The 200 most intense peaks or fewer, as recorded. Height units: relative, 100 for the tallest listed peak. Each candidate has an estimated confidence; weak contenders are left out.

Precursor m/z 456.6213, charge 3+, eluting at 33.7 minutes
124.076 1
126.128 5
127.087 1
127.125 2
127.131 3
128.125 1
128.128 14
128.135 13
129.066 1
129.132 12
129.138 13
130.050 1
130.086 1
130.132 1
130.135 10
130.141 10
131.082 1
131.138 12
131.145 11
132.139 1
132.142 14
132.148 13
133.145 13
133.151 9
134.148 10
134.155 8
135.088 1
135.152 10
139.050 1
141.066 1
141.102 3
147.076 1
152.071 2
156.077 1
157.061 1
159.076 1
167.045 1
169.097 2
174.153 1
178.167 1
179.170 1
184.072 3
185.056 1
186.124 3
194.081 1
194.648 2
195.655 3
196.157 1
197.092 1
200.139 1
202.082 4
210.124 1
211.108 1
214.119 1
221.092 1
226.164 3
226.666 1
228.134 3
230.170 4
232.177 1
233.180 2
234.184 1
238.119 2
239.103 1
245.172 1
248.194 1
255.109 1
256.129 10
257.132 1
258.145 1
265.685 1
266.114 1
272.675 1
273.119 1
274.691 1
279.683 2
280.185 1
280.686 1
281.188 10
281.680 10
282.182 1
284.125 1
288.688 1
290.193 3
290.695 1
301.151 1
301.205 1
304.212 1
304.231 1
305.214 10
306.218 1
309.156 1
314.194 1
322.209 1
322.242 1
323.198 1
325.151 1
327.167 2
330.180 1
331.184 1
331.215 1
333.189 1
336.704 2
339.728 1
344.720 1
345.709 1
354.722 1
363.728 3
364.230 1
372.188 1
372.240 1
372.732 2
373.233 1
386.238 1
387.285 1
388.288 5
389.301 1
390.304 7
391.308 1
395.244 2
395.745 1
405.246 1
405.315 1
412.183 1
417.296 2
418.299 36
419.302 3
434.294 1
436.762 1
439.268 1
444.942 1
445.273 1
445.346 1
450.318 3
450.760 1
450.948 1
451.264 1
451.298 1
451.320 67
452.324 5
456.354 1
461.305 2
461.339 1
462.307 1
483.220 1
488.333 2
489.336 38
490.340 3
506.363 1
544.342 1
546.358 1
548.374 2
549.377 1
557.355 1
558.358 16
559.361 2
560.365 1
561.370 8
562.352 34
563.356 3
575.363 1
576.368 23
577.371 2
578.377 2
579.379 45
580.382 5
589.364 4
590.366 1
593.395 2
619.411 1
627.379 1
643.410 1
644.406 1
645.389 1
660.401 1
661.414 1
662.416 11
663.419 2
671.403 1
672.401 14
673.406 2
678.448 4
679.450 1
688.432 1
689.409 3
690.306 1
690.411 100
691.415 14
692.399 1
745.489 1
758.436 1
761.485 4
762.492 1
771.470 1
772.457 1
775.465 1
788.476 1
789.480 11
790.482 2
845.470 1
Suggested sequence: [+304.2071]-IASNVQK[+304.2071] (prob. 0.99)
Molecular formula: C48[13C]14H108N12[15N]4O17
Calculated mass: 1366.8429 Da
Precursor error: -0.6 ppm
Matched intensity: 85%
Source protein: Myc box-dependent-interacting protein 1 (Bin1, O08539)
Residues: 14-20
Neutral mass: 1366.842 Da
Fragment ions: 451.320 y1, 226.164 y1(2+), 579.379 y2, 290.193 y2(2+), 678.448 y3, 339.728 y3(2+), 418.299 b1, 489.336 b2, 576.368 b3, 690.411 b4, 789.480 b5, 434.294 y1-NH3, 561.370 y2-H2O, 562.352 y2-NH3, 281.680 y2-NH3(2+), 331.215 y3-NH3(2+), 775.465 y4-NH3, 558.358 b3-H2O, 672.401 b4-H2O, 771.470 b5-H2O, 772.457 b5-NH3, 390.304 a1, 461.339 a2, 548.374 a3, 662.416 a4, 761.485 a5, 450.948 prec-NH3(3+), 131.082 int(AS-CO), 141.066 int(AS-H2O), 159.076 int(AS), 184.072 int(SN-H2O), 186.124 int(NV-CO), 200.139 int(VQ-CO), 202.082 int(SN), 214.119 int(NV), 228.134 int(VQ), 255.109 int(ASN-H2O), 273.119 int(ASN), 301.151 int(SNV), 372.188 int(ASNV), 305.214 intact tag, 126.128 tag reporter, 127.125 tag reporter, 127.131 tag reporter, 128.125 tag reporter, 128.128 tag reporter, 128.135 tag reporter, 129.132 tag reporter, 129.138 tag reporter, 130.132 tag reporter, 130.135 tag reporter, 130.141 tag reporter, 131.138 tag reporter, 131.145 tag reporter, 132.139 tag reporter, 132.142 tag reporter, 132.148 tag reporter, 133.145 tag reporter, 133.151 tag reporter, 134.148 tag reporter, 134.155 tag reporter, 135.152 tag reporter, 226.666 y1(2+) isotope, 282.182 y2-NH3(2+) isotope, 290.695 y2(2+) isotope, 306.218 intact tag isotope, 391.308 a1 isotope, 419.302 b1 isotope, 452.324 y1 isotope, 490.340 b2 isotope, 549.377 a3 isotope, 559.361 b3-H2O isotope, 560.365 b3-H2O 2nd isotope, 563.356 y2-NH3 isotope, 577.371 b3 isotope, 580.382 y2 isotope, 663.419 a4 isotope, 673.406 b4-H2O isotope, 679.450 y3 isotope, 691.415 b4 isotope, 762.492 a5 isotope, 790.482 b5 isotope

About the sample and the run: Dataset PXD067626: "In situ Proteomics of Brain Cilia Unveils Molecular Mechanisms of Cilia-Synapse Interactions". This one is from Mus musculus. The sample: extract: streptavidin-enriched biotinylated proteins; fraction: fraction 8. Proteolysis: trypsin. Fragmentation mode: HCD.